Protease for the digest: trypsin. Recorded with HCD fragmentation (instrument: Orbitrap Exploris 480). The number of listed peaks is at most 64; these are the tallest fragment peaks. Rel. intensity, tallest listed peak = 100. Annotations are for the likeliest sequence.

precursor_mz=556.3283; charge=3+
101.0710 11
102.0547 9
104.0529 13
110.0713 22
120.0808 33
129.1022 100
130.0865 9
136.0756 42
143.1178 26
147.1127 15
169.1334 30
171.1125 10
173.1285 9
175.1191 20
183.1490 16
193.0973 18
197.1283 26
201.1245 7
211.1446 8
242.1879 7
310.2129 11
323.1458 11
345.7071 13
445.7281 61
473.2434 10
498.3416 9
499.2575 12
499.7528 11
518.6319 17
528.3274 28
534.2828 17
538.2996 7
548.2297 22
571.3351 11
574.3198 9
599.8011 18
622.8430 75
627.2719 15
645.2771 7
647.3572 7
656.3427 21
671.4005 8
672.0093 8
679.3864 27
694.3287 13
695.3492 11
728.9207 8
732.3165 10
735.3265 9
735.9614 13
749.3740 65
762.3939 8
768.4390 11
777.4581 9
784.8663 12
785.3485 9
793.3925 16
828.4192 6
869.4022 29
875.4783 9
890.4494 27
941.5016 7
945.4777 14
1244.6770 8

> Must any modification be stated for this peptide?
No, none.

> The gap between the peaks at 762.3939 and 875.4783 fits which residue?
For a gap of 113.0844, the match is leucine or isoleucine (L/I), with residue mass 113.0841.

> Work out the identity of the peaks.
175.12,y1
534.28,y4
762.39,y6
875.48,y7
574.32,y10^2+
1244.68,y11
622.84,y11^2+
679.39,y12^2+
728.92,y13^2+
518.63,y14^3+
211.14,b2
310.21,b3
768.44,y14-18^2+
183.15,a2
101.07,imm(Q)

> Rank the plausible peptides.
IPVLPSGKLDIKQCR, probability 0.99